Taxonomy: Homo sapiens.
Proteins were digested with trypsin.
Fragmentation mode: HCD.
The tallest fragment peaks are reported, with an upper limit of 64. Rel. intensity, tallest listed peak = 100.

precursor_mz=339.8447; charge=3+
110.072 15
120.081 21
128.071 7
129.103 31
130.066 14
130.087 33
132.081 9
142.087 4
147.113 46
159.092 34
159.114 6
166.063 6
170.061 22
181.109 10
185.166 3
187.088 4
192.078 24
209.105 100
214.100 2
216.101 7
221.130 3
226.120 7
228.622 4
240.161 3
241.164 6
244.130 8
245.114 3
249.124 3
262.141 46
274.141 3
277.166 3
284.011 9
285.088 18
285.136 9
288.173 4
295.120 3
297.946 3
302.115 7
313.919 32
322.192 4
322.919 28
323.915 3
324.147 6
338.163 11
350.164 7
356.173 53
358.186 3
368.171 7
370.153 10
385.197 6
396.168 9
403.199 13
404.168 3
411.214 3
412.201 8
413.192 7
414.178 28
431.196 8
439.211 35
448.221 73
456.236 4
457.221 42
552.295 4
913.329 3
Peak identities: immonium H = 110.072, immonium F = 120.081, y1-18 = 129.103, y1-17 = 130.087, y1 = 147.113, immonium W = 159.092, a2 = 181.109, b2 = 209.105, y3-17^2 = 216.101, int FT-28 = 221.130, y2-18 = 244.130, y2-17 = 245.114, int FT = 249.124, y2 = 262.141, int HF = 285.136, int WD = 302.115, b3-18 = 338.163, b3 = 356.173, y3-17 = 431.196, b4-18 = 439.211, y3 = 448.221, b4 = 457.221, b5-18 = 552.295
Best match: AHFTIWDK, 90%
Elemental formula: C49H68N12O12
Monoisotopic mass: 1016.5080 Da
Mass error: +4.2 ppm
Intensity explained: 63%
Bonds covered: 6 of 7
Precursor neutral mass: 1016.512 Da
Order not shown by the fragments: A1-H2